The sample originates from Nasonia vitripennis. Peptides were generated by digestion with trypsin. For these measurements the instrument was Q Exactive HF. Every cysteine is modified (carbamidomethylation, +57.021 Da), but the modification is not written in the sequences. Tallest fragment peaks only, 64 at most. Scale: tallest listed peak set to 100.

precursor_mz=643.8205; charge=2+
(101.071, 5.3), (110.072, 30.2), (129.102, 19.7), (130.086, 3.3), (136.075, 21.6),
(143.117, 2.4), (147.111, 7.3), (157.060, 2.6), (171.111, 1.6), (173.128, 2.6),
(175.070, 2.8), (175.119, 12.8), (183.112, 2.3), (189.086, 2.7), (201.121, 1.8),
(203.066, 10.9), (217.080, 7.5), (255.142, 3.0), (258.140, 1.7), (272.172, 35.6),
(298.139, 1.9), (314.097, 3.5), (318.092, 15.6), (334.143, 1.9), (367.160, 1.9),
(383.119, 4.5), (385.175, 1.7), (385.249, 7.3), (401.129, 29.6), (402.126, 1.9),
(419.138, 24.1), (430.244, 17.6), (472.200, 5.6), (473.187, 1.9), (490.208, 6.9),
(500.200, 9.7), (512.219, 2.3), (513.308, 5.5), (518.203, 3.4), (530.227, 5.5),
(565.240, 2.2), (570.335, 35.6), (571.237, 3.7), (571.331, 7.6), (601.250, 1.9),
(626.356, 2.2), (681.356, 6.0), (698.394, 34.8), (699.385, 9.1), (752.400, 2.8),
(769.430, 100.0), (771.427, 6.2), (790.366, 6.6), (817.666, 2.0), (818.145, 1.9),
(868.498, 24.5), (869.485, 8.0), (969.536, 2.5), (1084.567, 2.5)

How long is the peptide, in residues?
Peptide length = 12 residues.

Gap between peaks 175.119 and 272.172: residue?
It works out to 97.053, which fits proline (P) (residue mass 97.053).

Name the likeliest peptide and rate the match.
{"SDDTVAQGQIPR": "very high"}

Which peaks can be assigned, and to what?
175.119 -> y1 +R, 272.172 -> y2 +P, 385.249 -> y3 +I, 513.308 -> y4 +Q, 570.335 -> y5 +G, 698.394 -> y6 +Q, 769.430 -> y7 +A, 868.498 -> y8 +V, 969.536 -> y9 +T, 1084.567 -> y10 +D, 203.066 -> b2 +SD, 318.092 -> b3 +D, 419.138 -> b4 +T, 518.203 -> b5 +V, 255.142 -> y2-17, 681.356 -> y6-17, 752.400 -> y7-17, 401.129 -> b4-18, 500.200 -> b5-18, 571.237 -> b6-18, 175.070 -> a2, 143.117 -> VA-28 internal, 171.111 -> VA internal, 173.128 -> TV-28 internal, 183.112 -> TV-18 internal, 189.086 -> DT-28 internal, 201.121 -> TV internal, 217.080 -> DT internal, 101.071 -> imm Q

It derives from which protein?
Uncharacterized protein (A0A7M7GF75), residues 266 to 277.

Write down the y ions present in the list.
y1, y2, y3, y4, y5, y6, y7, y8, y9 and y10.